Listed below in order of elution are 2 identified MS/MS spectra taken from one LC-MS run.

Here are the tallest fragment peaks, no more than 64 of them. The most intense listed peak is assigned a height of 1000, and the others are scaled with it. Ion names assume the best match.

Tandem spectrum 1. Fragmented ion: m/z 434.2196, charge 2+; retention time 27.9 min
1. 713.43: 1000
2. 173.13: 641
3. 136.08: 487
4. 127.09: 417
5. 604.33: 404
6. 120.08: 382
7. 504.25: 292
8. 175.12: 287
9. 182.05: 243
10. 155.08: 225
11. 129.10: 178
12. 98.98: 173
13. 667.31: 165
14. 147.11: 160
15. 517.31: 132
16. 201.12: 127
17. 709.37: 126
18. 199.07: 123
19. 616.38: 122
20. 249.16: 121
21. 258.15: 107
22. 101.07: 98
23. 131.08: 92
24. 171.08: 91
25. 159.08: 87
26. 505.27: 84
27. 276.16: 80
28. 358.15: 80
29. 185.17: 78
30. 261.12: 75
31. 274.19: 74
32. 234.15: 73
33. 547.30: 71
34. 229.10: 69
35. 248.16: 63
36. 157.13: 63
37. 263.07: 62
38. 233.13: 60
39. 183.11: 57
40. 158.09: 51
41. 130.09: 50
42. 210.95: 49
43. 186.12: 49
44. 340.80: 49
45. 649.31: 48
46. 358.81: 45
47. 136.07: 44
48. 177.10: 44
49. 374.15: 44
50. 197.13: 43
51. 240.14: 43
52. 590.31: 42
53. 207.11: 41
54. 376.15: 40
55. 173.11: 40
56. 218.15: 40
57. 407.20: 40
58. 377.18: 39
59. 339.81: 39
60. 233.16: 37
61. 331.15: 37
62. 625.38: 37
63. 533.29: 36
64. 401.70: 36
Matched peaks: 147.11: y1, 276.16: y2, 407.20: y3, 504.25: y4, 667.31: y5, 201.12: b2, 129.10: y1-H2O, 130.09: y1-NH3, 258.15: y2-H2O, 649.31: y5-H2O, 183.11: b2-H2O, 173.13: a2, 358.15: internal PME, 136.08: immonium Y
Rank 1: TVYPMEK [0.85]; or none of these [0.15]

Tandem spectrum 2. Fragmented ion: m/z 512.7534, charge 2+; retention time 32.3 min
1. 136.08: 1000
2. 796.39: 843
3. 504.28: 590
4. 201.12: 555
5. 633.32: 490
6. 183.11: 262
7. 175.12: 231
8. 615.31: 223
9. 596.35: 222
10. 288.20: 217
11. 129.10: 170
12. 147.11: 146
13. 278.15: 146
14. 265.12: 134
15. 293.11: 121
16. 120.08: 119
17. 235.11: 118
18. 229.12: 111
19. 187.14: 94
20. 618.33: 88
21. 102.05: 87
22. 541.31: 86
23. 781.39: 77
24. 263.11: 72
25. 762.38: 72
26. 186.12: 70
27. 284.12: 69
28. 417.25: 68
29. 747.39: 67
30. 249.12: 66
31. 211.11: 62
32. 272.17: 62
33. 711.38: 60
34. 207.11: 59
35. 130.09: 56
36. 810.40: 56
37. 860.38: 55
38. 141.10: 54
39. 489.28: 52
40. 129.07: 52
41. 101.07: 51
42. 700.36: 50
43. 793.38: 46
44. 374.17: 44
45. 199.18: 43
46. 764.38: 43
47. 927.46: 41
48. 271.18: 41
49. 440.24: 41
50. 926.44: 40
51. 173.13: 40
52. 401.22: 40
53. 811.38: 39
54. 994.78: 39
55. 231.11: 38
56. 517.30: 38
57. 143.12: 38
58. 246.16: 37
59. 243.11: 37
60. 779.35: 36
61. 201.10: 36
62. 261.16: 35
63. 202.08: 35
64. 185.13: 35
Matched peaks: 175.12: y1, 288.20: y2, 417.25: y3, 504.28: y4, 633.32: y5, 796.39: y6, 229.12: b2, 271.18: y2-NH3, 615.31: y5-H2O, 779.35: y6-NH3, 211.11: b2-H2O, 374.17: b3-H2O, 102.05: a1, 201.12: a2, 265.12: internal YE-CO, 293.11: internal YE, 136.08: immonium Y
Rank 1: EVYESEIR [0.95]

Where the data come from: The digesting enzyme was trypsin. Which instrument? Orbitrap Fusion Lumos.